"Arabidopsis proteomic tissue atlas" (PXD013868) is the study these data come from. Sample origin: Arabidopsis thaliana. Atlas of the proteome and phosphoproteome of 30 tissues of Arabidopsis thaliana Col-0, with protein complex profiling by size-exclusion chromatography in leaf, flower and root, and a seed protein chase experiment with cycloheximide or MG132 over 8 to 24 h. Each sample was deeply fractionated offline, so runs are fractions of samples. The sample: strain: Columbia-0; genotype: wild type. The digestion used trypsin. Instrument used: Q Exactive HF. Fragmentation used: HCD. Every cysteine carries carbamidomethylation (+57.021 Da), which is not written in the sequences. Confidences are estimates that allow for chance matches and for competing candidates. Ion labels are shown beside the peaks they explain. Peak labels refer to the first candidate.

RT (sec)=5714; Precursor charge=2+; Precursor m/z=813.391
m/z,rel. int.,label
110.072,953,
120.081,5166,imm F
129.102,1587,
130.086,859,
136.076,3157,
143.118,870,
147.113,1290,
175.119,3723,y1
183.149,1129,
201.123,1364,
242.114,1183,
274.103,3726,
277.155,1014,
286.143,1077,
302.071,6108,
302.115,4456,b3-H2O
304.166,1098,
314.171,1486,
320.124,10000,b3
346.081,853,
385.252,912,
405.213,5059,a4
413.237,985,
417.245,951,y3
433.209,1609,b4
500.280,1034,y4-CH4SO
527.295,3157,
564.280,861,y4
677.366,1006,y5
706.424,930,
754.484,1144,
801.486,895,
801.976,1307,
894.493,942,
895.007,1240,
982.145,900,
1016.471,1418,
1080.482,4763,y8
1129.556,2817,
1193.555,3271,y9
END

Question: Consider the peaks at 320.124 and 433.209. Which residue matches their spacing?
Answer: Subtraction gives 113.085, which matches the residue mass of leucine or isoleucine (L/I) (113.084).

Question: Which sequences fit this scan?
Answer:
  FGDILDCQIM[Oxidation]LER (90%)

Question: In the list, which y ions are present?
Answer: y1, y3, y4, y5, y8 and y9.